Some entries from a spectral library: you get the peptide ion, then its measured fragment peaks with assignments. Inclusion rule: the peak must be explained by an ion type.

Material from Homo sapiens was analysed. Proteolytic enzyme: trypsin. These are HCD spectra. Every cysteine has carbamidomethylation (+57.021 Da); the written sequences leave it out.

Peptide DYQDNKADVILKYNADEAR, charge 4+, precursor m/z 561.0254
#1 136.0755 <39> immonium Y
#2 175.1187 <14> y1
#3 246.1552 <24> y2
#4 251.1022 <100> a2
#5 261.0867 <6> b2-H2O
#6 375.1970 <19> y3
#7 483.7349 <13> y8^2
#8 490.2249 <11> y4
#9 540.2767 <11> y9^2
#10 596.8200 <8> y10^2
#11 658.2823 <6> y6-NH3
#12 675.3041 <37> y6
#13 703.8658 <6> y12^2
#14 739.3891 <11> y13^2
#15 838.3668 <71> y7
#16 949.4416 <7> y8-NH3
#17 950.3891 <13> b8
#18 966.4634 <32> y8
#19 1079.5481 <19> y9
Confidence: 0.99